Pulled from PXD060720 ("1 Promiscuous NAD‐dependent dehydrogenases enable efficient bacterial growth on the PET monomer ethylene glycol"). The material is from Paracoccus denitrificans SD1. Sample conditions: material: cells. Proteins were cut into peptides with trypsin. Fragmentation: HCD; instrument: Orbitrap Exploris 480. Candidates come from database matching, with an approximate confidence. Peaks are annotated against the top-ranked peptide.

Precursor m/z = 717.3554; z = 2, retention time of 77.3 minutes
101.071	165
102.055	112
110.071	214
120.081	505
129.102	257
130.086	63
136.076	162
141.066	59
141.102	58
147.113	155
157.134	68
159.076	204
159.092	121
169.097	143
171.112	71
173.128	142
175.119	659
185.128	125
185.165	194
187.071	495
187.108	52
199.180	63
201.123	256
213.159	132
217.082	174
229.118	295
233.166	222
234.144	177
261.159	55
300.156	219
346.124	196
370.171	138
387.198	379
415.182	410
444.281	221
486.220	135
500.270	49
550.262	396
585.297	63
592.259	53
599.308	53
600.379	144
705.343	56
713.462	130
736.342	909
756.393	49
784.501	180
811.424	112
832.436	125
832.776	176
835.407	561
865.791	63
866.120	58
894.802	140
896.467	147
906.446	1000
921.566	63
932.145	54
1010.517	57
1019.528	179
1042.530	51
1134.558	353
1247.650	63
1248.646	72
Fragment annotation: 175.119 y1 +R, 387.198 y3 +PD, 550.262 y4 +Y, 736.342 y5 +W, 835.407 y6 +V, 906.446 y7 +A, 1019.528 y8 +I, 1134.558 y9 +D, 1247.650 y10 +I, 187.071 b2 +GE, 300.156 b3 +I, 415.182 b4 +D, 599.308 b6 +IA, 370.171 y3-NH3, 159.076 a2, 157.134 internal IA-CO, 171.112 internal AV, 185.128 internal IA, 201.123 internal ID-CO, 229.118 internal ID, 102.055 E immonium, 136.076 Y immonium, 159.092 W immonium, 1248.646 y10 M+1
Leading candidate: GEIDIAVWYPDR, 99%
Formula: C66H96N16O20
Theoretical neutral mass: 1432.6987 Da
Precursor error: -1.7 ppm
Matched intensity: 59%
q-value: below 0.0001
Source protein: Extracellular solute-binding protein, family 1 (Pden_5047, A1BC63)
Location: 215-226